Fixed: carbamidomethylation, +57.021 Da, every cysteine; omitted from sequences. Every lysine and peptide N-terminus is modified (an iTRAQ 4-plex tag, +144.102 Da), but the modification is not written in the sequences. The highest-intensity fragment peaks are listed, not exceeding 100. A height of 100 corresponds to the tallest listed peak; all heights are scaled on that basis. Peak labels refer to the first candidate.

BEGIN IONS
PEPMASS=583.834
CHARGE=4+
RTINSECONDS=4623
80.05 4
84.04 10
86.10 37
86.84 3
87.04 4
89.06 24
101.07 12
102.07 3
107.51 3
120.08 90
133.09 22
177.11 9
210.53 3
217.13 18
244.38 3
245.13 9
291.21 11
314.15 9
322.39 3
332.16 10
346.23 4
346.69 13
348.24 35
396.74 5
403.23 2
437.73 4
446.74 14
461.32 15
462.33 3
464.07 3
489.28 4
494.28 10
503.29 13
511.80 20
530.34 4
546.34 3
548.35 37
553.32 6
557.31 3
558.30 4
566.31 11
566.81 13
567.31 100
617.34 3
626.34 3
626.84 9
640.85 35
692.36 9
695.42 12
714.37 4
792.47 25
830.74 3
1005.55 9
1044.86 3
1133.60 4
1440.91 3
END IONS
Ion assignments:
ion	m/z
Q-NH3 immonium	84.04
L/I immonium	86.10
Q immonium	101.07
F immonium	120.08
internal PF-CO	217.13
internal PF	245.13
y1	291.21
internal PFS-H2O	314.15
internal PFS	332.16
b3²⁺	346.69
y2	348.24
y6²⁺	396.74
b4²⁺	403.23
b5-H2O²⁺	437.73
b5²⁺	446.74
y3	461.32
b6-H2O²⁺	494.28
b6²⁺	503.29
y4-H2O	530.34
y4	548.35
b7-H2O²⁺	558.30
b7²⁺	567.31
b8²⁺	640.85
b3	692.36
y5	695.42
b9²⁺	714.37
y6	792.47
b6	1005.55
b7	1133.60
Top candidate: KCDISLQFFLPFSLGK [confident, 99%]
PTMs: only the fixed ones
Calculated monoisotopic mass: 2331.3026 Da
Matched intensity: 76%
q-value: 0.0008
Neutral mass: 2331.307 Da
Order taken from the database: K1-D3

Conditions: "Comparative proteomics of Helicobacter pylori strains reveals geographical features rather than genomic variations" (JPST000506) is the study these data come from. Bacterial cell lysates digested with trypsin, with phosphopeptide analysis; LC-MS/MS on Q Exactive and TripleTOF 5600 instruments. Digestion of the proteins employed trypsin.